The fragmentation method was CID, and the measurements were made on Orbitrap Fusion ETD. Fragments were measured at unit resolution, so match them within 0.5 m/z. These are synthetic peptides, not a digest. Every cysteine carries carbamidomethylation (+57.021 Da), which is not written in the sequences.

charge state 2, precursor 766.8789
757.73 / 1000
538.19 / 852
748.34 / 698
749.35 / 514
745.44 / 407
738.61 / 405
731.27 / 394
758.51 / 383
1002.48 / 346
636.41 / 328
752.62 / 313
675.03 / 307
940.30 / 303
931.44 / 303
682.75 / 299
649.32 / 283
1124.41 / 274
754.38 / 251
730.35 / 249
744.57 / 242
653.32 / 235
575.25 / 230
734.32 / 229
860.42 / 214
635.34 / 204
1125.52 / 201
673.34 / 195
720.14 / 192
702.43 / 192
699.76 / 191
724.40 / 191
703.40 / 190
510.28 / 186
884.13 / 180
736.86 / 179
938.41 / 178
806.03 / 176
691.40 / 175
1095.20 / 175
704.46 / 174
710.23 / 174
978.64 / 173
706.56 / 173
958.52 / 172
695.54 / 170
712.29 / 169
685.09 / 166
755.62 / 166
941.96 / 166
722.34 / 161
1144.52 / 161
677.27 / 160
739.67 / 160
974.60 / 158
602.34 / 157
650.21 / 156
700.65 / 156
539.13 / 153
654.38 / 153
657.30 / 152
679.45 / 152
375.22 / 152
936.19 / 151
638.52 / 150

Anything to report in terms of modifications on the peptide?
No, nothing to report.

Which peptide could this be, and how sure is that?
GLCSLAADGIWNQK
Certainty: confident, 98%

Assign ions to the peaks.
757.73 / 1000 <precursor-H2O++>
538.19 / 852 <unassigned>
748.34 / 698 <unassigned>
749.35 / 514 <unassigned>
745.44 / 407 <y6+>
738.61 / 405 <y13++>
731.27 / 394 <unassigned>
758.51 / 383 <unassigned>
1002.48 / 346 <y9+>
636.41 / 328 <unassigned>
752.62 / 313 <unassigned>
675.03 / 307 <unassigned>
940.30 / 303 <unassigned>
931.44 / 303 <y8+>
682.75 / 299 <unassigned>
649.32 / 283 <unassigned>
1124.41 / 274 <unassigned>
754.38 / 251 <unassigned>
730.35 / 249 <unassigned>
744.57 / 242 <unassigned>
653.32 / 235 <unassigned>
575.25 / 230 <y4+>
734.32 / 229 <unassigned>
860.42 / 214 <y7+>
635.34 / 204 <unassigned>
1125.52 / 201 <unassigned>
673.34 / 195 <b7+>
720.14 / 192 <unassigned>
702.43 / 192 <unassigned>
699.76 / 191 <unassigned>
724.40 / 191 <unassigned>
703.40 / 190 <unassigned>
510.28 / 186 <unassigned>
884.13 / 180 <unassigned>
736.86 / 179 <unassigned>
938.41 / 178 <unassigned>
806.03 / 176 <unassigned>
691.40 / 175 <unassigned>
1095.20 / 175 <unassigned>
704.46 / 174 <unassigned>
710.23 / 174 <unassigned>
978.64 / 173 <unassigned>
706.56 / 173 <unassigned>
958.52 / 172 <b10+>
695.54 / 170 <unassigned>
712.29 / 169 <unassigned>
685.09 / 166 <unassigned>
755.62 / 166 <unassigned>
941.96 / 166 <unassigned>
722.34 / 161 <unassigned>
1144.52 / 161 <b11+>
677.27 / 160 <unassigned>
739.67 / 160 <unassigned>
974.60 / 158 <unassigned>
602.34 / 157 <b6+>
650.21 / 156 <unassigned>
700.65 / 156 <unassigned>
539.13 / 153 <unassigned>
654.38 / 153 <unassigned>
657.30 / 152 <unassigned>
679.45 / 152 <unassigned>
375.22 / 152 <unassigned>
936.19 / 151 <unassigned>
638.52 / 150 <unassigned>

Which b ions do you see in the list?
b6, b7, b10 and b11.

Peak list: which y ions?
y4, y6, y7, y8, y9 and y13.

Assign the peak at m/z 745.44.
At m/z 745.44 the ion is y6+, which denotes the last 6 residues (GIWNQK), charge 1+.

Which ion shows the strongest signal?
The peak at m/z 757.73 is precursor-H2O++: the whole peptide after loss of water.